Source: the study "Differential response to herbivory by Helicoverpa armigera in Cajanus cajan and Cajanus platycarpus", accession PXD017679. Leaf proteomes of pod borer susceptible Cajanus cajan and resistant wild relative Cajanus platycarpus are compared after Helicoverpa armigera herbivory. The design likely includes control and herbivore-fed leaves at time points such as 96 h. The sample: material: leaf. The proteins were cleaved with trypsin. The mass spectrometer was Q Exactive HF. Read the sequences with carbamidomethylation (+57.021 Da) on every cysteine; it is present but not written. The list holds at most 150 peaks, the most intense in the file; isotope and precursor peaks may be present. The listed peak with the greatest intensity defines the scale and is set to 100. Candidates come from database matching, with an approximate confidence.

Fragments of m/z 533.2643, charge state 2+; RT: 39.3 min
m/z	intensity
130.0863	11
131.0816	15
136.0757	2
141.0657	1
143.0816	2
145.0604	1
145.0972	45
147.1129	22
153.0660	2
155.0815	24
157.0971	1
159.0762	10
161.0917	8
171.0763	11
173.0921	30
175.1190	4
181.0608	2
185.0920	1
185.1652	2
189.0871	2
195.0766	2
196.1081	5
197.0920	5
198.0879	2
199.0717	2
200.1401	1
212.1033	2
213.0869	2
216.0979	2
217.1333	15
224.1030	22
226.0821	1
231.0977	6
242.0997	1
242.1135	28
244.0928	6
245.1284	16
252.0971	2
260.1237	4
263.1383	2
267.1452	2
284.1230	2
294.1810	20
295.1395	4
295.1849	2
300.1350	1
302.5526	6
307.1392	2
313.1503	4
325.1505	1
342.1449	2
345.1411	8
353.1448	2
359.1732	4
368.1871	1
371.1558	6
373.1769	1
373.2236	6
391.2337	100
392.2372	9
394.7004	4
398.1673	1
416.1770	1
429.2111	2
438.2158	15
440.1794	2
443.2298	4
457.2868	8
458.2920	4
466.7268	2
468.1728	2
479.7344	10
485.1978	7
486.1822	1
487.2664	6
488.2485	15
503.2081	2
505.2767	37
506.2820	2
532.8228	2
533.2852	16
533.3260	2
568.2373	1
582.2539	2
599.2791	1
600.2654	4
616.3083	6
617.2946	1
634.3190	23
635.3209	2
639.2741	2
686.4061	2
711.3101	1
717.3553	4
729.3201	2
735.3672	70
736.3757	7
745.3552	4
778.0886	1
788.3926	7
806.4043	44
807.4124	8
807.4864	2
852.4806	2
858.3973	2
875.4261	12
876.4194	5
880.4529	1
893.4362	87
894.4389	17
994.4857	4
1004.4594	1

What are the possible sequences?
ATSATENPFK
Est. probability: 0.99

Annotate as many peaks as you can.
147.1129 -> y1 | 294.1810 -> y2 | 391.2337 -> y3 | 505.2767 -> y4 | 634.3190 -> y5 | 735.3672 -> y6 | 368.1871 -> y6^2 | 806.4043 -> y7 | 893.4362 -> y8 | 994.4857 -> y9 | 173.0921 -> b2 | 260.1237 -> b3 | 130.0863 -> y1-NH3 | 373.2236 -> y3-H2O | 487.2664 -> y4-H2O | 488.2485 -> y4-NH3 | 616.3083 -> y5-H2O | 617.2946 -> y5-NH3 | 717.3553 -> y6-H2O | 788.3926 -> y7-H2O | 394.7004 -> y7-H2O^2 | 875.4261 -> y8-H2O | 438.2158 -> y8-H2O^2 | 155.0815 -> b2-H2O | 242.1135 -> b3-H2O | 313.1503 -> b4-H2O | 145.0972 -> a2 | 131.0816 -> int. SA-CO | 141.0657 -> int. SA-H2O | 159.0762 -> int. SA | 161.0917 -> int. TS-CO | 171.0763 -> int. TS-H2O | 189.0871 -> int. TS | 212.1033 -> int. NP | 213.0869 -> int. TE-H2O | 216.0979 -> int. EN-CO | 217.1333 -> int. PF-CO | 226.0821 -> int. EN-H2O | 231.0977 -> int. TE | 244.0928 -> int. EN | 245.1284 -> int. PF | 345.1411 -> int. TEN | 359.1732 -> int. NPF | 416.1770 -> int. ATEN | 295.1849 -> y2 13C | 392.2372 -> y3 13C | 506.2820 -> y4 13C | 635.3209 -> y5 13C | 736.3757 -> y6 13C | 807.4124 -> y7 13C | 894.4389 -> y8 13C

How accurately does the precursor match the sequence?
From the calculated m/z, 533.2642, an error of +0.2 ppm follows.

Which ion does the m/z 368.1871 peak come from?
The peak at m/z 368.1871 comes from y6^2, that is, the last 6 residues (TENPFK), charge 2+.

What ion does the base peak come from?
You are looking at y3 at m/z 391.2337, which corresponds to the last 3 residues (PFK), charge 1+.

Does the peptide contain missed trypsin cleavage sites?
There are none.